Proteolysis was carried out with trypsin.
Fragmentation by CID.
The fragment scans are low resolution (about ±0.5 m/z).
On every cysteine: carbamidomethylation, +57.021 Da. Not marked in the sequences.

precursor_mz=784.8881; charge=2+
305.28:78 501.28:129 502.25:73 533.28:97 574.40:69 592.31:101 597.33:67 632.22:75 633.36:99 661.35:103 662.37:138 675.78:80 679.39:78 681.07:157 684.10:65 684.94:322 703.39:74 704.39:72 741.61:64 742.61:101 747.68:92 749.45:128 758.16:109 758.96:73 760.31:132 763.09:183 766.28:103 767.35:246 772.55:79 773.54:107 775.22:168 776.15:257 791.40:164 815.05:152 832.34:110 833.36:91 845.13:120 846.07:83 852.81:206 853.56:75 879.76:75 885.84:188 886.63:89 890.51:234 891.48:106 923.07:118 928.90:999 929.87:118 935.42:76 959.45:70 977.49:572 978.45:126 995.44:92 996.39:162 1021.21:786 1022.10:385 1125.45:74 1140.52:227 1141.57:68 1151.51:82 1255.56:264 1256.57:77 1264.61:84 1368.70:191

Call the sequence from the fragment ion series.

The neutral mass calculated from the precursor m/z 784.8881 and charge 2+ is 1567.762 Da.

The y series goes from the C-terminus, and its starting value is water plus a proton (19.018):
y? 305.28: +286.26 = unidentified residues
y? 533.28: +228.00 = a gap consistent with D + L/I, or E + V, or M + P, or N + N
y? 662.37: +129.09 = E
y? 791.40: +129.03 = E
y? 890.51: +99.11 = V
y? 977.49: +86.98 = S
y? 1140.52: +163.03 = Y
y? 1255.56: +115.04 = D
y? 1368.70: +113.14 = L/I
Delta mass, final y ion to intact peptide (MH+): 200.07 = a gap consistent with A + E, or L/I + S, or T + V

b ions, from the N-terminus, starting at a proton (1.007):
b? 592.31: +591.30 = unidentified residues
b? 679.39: +87.08 = S
b? 1151.51: +472.12 = unidentified residues
b? 1264.61: +113.10 = L/I
From: last b ion; to: whole peptide (MH+ - H2O); difference: 286.15 = unidentified residues

Across the two ladders, b 1151.51 to the complement of y 533.28: 115.01 = D

The steps fix <200.07>LDYSVEEDL<286.26>, where a mass stands for residues that they leave open. L = Leu or Ile.

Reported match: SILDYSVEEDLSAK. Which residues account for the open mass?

200.07: SI, 200.116 by calculation
286.26: SAK, 286.164 by calculation
Peptide mass: 1567.762 Da (calculated).

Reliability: 99%
Peak annotations: 305.28 (y3), 533.28 (y5), 574.40 (b5-H2O), 592.31 (b5), 661.35 (b6-H2O), 662.37 (y6), 679.39 (b6), 684.94 (y12^2), 741.61 (y13^2), 760.31 (b7-H2O), 776.15 (precursor-H2O^2), 791.40 (y7), 890.51 (y8), 891.48 (y8 13C), 959.45 (y9-H2O), 977.49 (y9), 978.45 (y9 13C), 1140.52 (y10), 1141.57 (y10 13C), 1151.51 (b10), 1255.56 (y11), 1256.57 (y11 13C), 1264.61 (b11), 1368.70 (y12)